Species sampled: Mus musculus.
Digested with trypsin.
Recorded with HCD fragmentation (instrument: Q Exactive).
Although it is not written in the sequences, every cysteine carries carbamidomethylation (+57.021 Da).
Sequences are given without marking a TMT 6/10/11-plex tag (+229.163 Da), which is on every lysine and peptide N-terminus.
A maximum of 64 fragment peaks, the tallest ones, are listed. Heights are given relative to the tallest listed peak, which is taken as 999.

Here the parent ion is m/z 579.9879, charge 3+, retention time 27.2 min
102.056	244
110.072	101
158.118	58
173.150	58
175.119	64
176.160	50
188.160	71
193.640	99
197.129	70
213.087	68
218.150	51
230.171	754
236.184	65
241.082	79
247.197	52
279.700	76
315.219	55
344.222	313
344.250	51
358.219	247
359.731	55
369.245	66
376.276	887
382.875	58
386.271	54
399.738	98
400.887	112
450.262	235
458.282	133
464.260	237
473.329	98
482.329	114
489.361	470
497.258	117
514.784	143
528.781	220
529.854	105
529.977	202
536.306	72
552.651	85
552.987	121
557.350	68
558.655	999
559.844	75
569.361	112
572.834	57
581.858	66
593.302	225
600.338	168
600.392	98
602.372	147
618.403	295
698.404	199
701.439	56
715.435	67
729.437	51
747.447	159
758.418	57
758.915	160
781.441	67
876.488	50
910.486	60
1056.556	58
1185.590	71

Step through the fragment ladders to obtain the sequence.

The neutral mass of the precursor (m/z 579.9879, 3+) is 1736.942 Da.

y ladder, starting at 19.018 for water plus a proton, read from the C-terminus:
y1 376.276: +357.258 = K(+229.16)
y2 489.361: +113.085 = L/I
y3 618.403: +129.042 = E
y4 747.447: +129.044 = E
y5 876.488: +129.041 = E
MH+ - last y ion: 861.46 = a gap of unknown composition

b series, N-terminal residue first, counted from a proton (1.007):
b1 386.271: +385.264 = R with the terminal +229.16
b? 715.435: +329.164 = a gap of unknown composition

From b 715.435, y 876.488 and the neutral mass: 147.03 = M(+15.99)

Result: R(329.164 Da)M[Oxidation]EEELK, incomplete where a mass is shown. Each L may be isoleucine.

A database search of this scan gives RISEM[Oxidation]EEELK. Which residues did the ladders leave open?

Gap 329.164 -> ISE (329.159)
Total: 1736.938 Da calculated, 1736.942 Da from the precursor.

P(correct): 99%
Labelled peaks: 102.056 imm E; 193.640 b1^2; 230.171 cleaved tag; 358.219 b4^2; 376.276 y1; 386.271 b1; 482.329 b2-NH3; 489.361 y2; 558.655 precursor-CH4SO^3; 569.361 b3-NH3; 600.392 y3-H2O; 618.403 y3; 698.404 b4-NH3; 715.435 b4; 729.437 y4-H2O; 747.447 y4; 876.488 y5; 1056.556 b7-CH4SO; 1185.590 b8-CH4SO